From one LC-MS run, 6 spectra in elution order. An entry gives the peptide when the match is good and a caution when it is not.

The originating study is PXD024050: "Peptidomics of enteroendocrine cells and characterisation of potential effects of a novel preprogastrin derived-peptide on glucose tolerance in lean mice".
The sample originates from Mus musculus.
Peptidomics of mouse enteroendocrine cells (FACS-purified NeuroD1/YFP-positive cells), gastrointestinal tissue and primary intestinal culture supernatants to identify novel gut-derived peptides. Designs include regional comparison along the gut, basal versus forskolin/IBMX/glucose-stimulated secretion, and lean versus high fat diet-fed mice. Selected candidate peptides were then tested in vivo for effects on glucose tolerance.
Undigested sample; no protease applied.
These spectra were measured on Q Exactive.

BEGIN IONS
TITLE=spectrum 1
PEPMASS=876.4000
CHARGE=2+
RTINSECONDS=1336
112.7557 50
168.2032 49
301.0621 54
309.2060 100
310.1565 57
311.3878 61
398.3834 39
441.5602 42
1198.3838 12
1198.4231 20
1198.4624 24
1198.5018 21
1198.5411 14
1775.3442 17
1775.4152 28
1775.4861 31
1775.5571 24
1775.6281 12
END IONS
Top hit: unassigned
Observed mass: 1750.785 Da

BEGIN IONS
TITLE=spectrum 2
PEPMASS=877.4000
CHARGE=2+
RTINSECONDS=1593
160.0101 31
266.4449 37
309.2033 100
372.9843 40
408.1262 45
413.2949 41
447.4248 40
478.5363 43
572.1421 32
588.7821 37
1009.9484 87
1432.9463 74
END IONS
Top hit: unidentified
Observed mass: 1752.785 Da

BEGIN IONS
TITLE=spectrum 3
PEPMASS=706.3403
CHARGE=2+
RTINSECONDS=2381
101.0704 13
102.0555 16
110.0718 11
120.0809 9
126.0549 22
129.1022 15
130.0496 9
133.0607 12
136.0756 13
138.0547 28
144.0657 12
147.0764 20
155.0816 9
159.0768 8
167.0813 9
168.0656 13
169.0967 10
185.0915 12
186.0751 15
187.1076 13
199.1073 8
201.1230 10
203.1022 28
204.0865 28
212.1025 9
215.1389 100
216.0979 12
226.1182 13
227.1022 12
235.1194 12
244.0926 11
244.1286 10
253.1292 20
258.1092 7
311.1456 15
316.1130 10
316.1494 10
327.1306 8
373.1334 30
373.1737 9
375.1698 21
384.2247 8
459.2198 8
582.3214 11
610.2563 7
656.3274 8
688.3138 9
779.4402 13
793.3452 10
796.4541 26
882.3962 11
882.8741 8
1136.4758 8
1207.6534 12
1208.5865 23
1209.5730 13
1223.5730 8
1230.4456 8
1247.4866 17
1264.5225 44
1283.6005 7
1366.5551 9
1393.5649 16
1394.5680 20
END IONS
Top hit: [+42.0106]-SGEGENPASKPTPV
Probability correct: 70%
Next best: nothing close
Observed mass: 1410.666 Da
Labelled peaks:
- a1, 102.06
- b1, 130.05
- a2, 159.08
- y2, 215.14
- internal GEG, 244.09
- b3, 316.11
- b4, 373.13
- internal PASK, 384.22
- internal PASKPT, 582.32
- y8, 796.45
- y12-NH3, 1208.59

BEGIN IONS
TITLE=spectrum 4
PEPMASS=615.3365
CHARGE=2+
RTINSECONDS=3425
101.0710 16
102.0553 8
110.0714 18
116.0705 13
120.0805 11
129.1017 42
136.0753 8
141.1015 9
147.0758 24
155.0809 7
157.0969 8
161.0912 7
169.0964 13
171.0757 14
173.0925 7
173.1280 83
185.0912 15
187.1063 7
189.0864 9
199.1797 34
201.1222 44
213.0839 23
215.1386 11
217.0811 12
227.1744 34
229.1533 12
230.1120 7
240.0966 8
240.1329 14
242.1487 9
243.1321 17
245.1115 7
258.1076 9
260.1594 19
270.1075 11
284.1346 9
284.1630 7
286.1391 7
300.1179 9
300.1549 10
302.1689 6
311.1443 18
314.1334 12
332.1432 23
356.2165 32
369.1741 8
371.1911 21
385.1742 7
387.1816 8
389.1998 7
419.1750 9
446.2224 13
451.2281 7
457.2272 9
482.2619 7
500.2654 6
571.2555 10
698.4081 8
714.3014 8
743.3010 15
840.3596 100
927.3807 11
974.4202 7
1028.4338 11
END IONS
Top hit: LIDKEVISPDT
Probability correct: 60%
Next best: nothing close
Observed mass: 1228.658 Da
Labelled peaks:
- y1-H2O, 102.06
- a2, 199.18
- y2-H2O, 217.08
- b2, 227.17
- y3-H2O, 314.13
- y3, 332.14
- y4, 419.18
- b6, 698.41

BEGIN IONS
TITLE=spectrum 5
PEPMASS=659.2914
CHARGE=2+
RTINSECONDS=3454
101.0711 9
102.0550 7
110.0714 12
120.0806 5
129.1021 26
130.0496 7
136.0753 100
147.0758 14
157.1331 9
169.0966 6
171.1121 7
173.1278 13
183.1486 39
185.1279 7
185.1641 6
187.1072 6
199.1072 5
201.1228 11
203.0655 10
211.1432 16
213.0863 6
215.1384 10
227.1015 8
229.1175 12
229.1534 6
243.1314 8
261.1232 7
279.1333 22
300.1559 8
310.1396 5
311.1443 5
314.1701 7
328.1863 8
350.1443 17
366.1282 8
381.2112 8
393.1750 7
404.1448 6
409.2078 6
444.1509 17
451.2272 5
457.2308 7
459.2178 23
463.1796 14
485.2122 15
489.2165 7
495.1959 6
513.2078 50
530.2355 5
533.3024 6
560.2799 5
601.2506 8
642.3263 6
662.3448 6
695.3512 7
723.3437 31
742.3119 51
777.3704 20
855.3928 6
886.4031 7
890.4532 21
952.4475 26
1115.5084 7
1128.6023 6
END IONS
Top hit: SDYPIPDHYPN
Probability correct: 95%
Next best: nothing close
Mods: none; Error: +0.7 ppm; Observed mass: 1316.568 Da; Order taken from the database: S1-D2, P6-D7, Y9-N11
Labelled peaks:
- imm H, 110.07
- imm Y, 136.08
- b2, 203.07
- y2-NH3, 213.09
- internal PDH, 350.14
- b3, 366.13
- y3, 393.18
- b4, 463.18
- y4-NH3, 513.21
- y4, 530.24
- internal PIPDH, 560.28
- internal PIPDHY, 723.34
- y6, 742.31
- y7, 855.39
- y8, 952.45
- y9, 1115.51

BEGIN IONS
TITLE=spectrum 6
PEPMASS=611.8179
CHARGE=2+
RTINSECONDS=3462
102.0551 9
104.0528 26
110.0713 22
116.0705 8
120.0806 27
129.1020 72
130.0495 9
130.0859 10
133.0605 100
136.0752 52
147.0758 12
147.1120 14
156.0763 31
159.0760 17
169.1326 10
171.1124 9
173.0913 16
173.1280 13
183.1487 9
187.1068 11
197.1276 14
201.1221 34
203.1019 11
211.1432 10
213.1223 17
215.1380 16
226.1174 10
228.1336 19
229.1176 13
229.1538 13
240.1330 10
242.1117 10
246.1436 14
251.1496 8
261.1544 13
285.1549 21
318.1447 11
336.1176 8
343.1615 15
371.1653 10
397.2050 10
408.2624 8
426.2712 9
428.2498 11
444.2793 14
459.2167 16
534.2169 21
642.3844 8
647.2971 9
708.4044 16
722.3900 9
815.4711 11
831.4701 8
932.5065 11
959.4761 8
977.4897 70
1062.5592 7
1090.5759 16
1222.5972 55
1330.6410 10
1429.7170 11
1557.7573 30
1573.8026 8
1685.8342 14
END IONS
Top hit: KLTTPTYGDLN
Probability correct: 90%
Next best: nothing close
Mods: none; Error: -2.3 ppm; Observed mass: 1221.621 Da; Order taken from the database: K1-T4, P5-T6, Y7-D9
Labelled peaks:
- y1, 133.06
- imm Y, 136.08
- y2-H2O, 228.13
- y2-NH3, 229.12
- y2, 246.14
- internal YGD, 336.12
- y3-H2O, 343.16
- b4-H2O, 426.27
- b4, 444.28
- internal PTYGD, 534.22
- b6, 642.38
- internal PTYGDL, 647.30
- b9-H2O, 959.48
- b9, 977.49
- b10, 1090.58